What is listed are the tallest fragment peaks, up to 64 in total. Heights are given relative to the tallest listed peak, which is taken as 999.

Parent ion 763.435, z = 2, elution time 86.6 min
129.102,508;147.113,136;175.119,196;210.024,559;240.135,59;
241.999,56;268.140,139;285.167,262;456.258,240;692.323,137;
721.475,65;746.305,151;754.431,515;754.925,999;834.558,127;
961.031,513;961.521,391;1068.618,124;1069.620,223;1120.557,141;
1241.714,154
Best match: QRPIIIITSNNEK [90%]
Modifications: none | Molecular formula: C66H116N20O21 | Backbone bonds with an ion: 4 of 12 | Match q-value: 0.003 | Protein: ATPase, AAA family (PP_4573, Q88E93) | Species: Pseudomonas putida | Observed mass: 1524.855 Da | Residues whose order the peaks leave open: Q1-R2, P3-I6, T8-E12
Labelled peaks: 147.113 y1 +K, 692.323 y6, 1241.714 y11, 285.167 b2 +QR, 721.475 b6, 834.558 b7 +I, 129.102 y1-H2O, 268.140 b2-NH3, 754.431 precursor-H2O++, 754.925 precursor-NH3++

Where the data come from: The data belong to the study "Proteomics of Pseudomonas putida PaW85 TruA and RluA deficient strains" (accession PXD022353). Derived from Pseudomonas putida KT2440. Experimental condition: strain: PaW85 (KT2440 isogenic); material: whole cells; genotype: rluA deletion; medium: M9 glucose + casamino acids; time: mid-log phase. Proteins were proteolysed with trypsin. The measurements were made on LTQ Orbitrap XL.